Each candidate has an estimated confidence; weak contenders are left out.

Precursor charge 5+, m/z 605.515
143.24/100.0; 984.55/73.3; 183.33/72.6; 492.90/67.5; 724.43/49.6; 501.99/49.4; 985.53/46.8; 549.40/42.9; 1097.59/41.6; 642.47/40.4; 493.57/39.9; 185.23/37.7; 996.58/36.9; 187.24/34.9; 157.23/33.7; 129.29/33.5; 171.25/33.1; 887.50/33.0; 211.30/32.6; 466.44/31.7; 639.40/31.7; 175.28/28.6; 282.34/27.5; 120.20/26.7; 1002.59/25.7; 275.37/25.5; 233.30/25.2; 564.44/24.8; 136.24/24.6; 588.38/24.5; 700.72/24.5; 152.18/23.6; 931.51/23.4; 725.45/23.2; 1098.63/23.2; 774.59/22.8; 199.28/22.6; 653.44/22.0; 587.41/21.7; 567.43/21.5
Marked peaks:
mz,ion
152.18,y2(2+) +RK
564.44,y4 +FN
724.43,y5 +C(+57.02)
887.50,y6 +Y
984.55,y7 +P
492.90,y7(2+)
1097.59,y8 +L
549.40,y8(2+)
639.40,y15(3+)
700.72,y17(3+) +AL
171.25,b2 +GI
996.58,b11
143.24,a2
120.20,Imm-F
136.24,Imm-Y
725.45,y5 13C
985.53,y7 13C
1098.63,y8 13C
Interpretation: GIPIATTTAVALAEHHDLDLPYC(+57.02)FNRK - 90%
PTMs: carbamidomethylation on C23; Formula: C135H211N37O40S; Calculated monoisotopic mass: 3022.5335 Da; Intensity explained: 51%; Cleavages seen: 10 of 26; Protein: Orotate phosphoribosyltransferase (pyrE, Q8XD99); Position in protein: 74-100; Measured neutral mass: 3022.539 Da; Residues the ladder does not order: G1-I2, P3-V10, A13-D19, F24-N25, R26-K27

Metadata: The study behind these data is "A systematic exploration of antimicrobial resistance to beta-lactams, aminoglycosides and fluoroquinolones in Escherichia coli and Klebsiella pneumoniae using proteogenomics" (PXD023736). The sample was obtained from Escherichia coli. Conditions of this sample: material: cell pellet; medium: Mueller-Hinton II broth; time: overnight culture. Protein cleavage by trypsin. Spectra were recorded on Orbitrap Fusion Lumos using HCD fragmentation. Low-resolution MS/MS; allow 0.5 m/z on fragment masses.